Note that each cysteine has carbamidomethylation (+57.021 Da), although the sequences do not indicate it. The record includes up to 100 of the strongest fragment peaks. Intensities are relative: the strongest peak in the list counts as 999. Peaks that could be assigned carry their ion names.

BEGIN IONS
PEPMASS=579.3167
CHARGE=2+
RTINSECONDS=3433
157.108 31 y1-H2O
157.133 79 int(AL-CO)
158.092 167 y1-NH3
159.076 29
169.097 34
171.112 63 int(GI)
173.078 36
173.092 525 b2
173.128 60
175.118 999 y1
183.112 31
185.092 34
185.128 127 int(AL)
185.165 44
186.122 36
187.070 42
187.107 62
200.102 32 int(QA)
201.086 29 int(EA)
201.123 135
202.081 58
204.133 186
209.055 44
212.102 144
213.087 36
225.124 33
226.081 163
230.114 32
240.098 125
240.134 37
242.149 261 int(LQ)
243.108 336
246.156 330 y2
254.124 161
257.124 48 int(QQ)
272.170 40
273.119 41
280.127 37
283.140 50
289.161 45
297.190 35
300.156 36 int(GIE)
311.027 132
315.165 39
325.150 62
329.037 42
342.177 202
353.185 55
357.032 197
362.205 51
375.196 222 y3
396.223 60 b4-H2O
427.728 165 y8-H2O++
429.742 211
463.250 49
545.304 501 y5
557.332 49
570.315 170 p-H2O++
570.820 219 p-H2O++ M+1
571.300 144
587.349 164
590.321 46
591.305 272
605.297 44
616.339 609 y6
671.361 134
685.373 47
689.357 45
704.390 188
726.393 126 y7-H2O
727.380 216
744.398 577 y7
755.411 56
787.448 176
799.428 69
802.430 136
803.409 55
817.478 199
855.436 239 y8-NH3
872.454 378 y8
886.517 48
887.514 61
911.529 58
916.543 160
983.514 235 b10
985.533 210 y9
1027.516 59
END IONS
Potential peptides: {"TALQQAGIEAR": "99%"}
Modified residues: none | Molecular formula: C48H84N16O17 | Explained intensity: 53% | Backbone bonds with an ion: 8 of 10 | From protein: Deoxyribodipyrimidine photolyase (phrB, Q5LS53) | Species: Ruegeria pomeroyi | Observed mass: 1156.619 Da | Stretches of unproven order: T1-A2, G7-I8
Probably mixed in: NQVLLGATGTGK (2+), giving 204.133 is y2; 243.108 is b2; 342.177 is b3; 362.205 is y4; 463.250 is y5; 591.305 is y7; 704.390 is y8; 817.478 is y9; 916.543 is y10

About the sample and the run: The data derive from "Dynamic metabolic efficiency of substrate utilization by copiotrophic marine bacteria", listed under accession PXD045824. Species listed for the study: Alteromonas macleodii and Ruegeria pomeroyi DSS-3. Conditions of this sample: strain: DSS-3; material: cells; medium: acetate. The enzyme used for digestion was trypsin. Data acquired on Orbitrap Fusion.